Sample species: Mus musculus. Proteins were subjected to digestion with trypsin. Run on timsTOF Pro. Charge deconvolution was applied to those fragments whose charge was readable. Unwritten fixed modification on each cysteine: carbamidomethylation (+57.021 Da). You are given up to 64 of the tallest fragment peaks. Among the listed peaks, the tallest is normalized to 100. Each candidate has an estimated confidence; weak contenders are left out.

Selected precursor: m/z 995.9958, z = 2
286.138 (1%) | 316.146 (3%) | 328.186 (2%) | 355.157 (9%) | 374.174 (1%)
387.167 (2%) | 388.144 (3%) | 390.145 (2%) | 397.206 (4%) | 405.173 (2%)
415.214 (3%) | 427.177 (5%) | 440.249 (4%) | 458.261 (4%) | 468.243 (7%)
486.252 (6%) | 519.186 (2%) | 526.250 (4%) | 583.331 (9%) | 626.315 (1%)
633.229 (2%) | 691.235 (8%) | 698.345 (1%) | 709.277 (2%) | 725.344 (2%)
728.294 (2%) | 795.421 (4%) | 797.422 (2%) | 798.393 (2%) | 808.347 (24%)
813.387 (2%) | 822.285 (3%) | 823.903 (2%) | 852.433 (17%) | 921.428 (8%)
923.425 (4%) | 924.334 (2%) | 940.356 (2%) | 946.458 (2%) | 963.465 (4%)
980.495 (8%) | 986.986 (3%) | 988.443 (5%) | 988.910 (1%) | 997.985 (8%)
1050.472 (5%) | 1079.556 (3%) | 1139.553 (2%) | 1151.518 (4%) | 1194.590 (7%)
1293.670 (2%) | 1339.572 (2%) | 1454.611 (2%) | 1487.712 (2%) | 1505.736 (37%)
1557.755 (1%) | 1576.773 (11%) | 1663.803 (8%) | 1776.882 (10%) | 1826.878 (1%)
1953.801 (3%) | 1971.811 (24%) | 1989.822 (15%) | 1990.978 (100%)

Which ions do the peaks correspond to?
583.33  y4
795.42  y6
852.43  y7
980.50  y8
1079.56  y9
1194.59  y10
1293.67  y11
1505.74  y13
1576.77  y14
1663.80  y15
1776.88  y16
946.46  y17^2
328.19  b3
415.21  b4
486.25  b5
698.35  b7
1139.55  b11
963.47  y8-NH3
1487.71  y13-H2O
823.90  y15-NH3^2
397.21  b4-H2O
468.24  b5-H2O
1826.88  b17-H2O
458.26  a5
986.99  p-H2O^2
1990.98  p
526.25  int(PDVDV)

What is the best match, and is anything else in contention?
VDISAPDVDVQGPDWHLK (very high)

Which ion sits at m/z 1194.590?
m/z 1194.590 represents y10, namely the last 10 residues (DVQGPDWHLK), charge 1+.

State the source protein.
AHNAK nucleoprotein (Ahnak, E9Q616), residues 1235 to 1252.